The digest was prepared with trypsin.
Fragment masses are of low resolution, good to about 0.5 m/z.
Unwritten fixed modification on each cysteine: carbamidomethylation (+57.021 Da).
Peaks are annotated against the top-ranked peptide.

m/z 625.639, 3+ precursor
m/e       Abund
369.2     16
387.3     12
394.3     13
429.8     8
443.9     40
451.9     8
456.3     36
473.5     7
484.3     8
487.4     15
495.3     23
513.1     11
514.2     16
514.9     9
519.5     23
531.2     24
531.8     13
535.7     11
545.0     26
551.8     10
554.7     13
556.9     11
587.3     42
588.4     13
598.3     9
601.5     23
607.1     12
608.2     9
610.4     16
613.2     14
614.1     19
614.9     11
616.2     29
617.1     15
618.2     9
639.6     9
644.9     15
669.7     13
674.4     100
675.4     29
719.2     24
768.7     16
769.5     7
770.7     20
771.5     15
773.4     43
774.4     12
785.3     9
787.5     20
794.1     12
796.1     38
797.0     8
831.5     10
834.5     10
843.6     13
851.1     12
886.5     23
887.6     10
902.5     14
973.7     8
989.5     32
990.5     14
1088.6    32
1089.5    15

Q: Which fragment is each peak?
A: y3+ (369.2); b7++ (387.3); y7++ (394.3); b8++ (443.9); y8++ (451.9); y4+ (456.3); y13+++ (484.3); b9++ (487.4); y9++ or b5-H2O+ (495.3); b10++ (545.0); y10++ (551.8); y5+ (587.3); y5+ iso1 (588.4); a6+ (598.3); b11++ (601.5); b12++ (644.9); y6+ (674.4); y6+ iso1 (675.4); b7+ (773.4); b7+ iso1 (774.4); y7+ (787.5); y15++ (831.5); b16++ (851.1); b8+ (886.5); b8+ iso1 (887.6); y8+ (902.5); y9+ (989.5); y9+ iso1 (990.5); b10+ (1088.6); b10+ iso1 (1089.5)

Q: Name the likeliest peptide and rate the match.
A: GRPDSLFLSDISMSGHR, probability 99%

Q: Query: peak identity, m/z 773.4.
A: The annotation at m/z 773.4 is b7+, which stands for the first 7 residues (GRPDSLF), charge 1+.